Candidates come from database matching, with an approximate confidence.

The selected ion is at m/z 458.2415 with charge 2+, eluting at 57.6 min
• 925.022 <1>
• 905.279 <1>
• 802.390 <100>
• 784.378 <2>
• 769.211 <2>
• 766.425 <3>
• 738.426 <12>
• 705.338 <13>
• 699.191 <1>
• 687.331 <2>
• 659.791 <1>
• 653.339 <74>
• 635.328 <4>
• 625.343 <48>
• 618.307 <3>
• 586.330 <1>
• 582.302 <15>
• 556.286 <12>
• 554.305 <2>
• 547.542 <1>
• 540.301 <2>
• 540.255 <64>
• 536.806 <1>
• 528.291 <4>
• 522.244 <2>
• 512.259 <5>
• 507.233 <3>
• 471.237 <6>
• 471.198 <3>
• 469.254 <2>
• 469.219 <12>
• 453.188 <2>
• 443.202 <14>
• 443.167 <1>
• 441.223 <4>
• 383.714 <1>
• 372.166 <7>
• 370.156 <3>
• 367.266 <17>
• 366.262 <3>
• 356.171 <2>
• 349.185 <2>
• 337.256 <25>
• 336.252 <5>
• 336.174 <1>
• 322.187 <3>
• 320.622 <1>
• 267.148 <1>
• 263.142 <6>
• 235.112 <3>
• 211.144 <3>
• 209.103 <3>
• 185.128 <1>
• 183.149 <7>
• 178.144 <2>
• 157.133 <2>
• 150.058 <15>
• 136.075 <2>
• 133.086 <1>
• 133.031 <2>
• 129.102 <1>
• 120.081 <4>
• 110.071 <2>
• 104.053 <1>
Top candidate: LPSFHAIM
Probability correct: 99%
PTMs: none
Formula: C43H66N10O10S
Theoretical neutral mass: 914.4684 Da
Error: +0.0 ppm
Share of listed intensity explained: 78%
Backbone bonds with an ion: 7 of 7
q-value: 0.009
Peak annotations: [(104.053, "imm M"), (110.071, "imm H"), (120.081, "imm F"), (150.058, "y1"), (157.133, "int. AI-CO"), (183.149, "a2"), (185.128, "int. AI"), (209.103, "int. HA"), (211.144, "b2"), (263.142, "y2"), (322.187, "int. HAI"), (356.171, "int. FHA"), (372.166, "int. SFH"), (383.714, "b7^2"), (443.202, "int. SFHA"), (469.219, "int. PSFH"), (469.254, "int. FHAI"), (471.237, "y4"), (540.255, "int. PSFHA"), (554.305, "a5"), (582.302, "b5"), (618.307, "y5"), (625.343, "a6"), (635.328, "b6-H2O"), (653.339, "b6"), (687.331, "y6-H2O"), (705.338, "y6"), (738.426, "a7"), (766.425, "b7"), (784.378, "y7-H2O"), (802.390, "y7")]

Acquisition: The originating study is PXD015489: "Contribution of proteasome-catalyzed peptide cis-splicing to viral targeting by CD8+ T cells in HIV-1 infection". Species of origin: Homo sapiens. Cells lysed, HLA-I complexes immunoprecipitated with W6/32, peptides acid-eluted, RP-HPLC fractionated (odd/even pools without beta2-microglobulin), label-free LC-MS/MS on Orbitrap Fusion Lumos with de novo sequencing. Conditions of this sample: strain: C8166; material: T cell line cells; treatment: HIV-1 IIIB infection; extract: HLA class I-bound peptides (W6/32 immunoprecipitation). The peptides were analyzed without enzymatic digestion. The mass spectrometer used for acquisition was Orbitrap Fusion Lumos.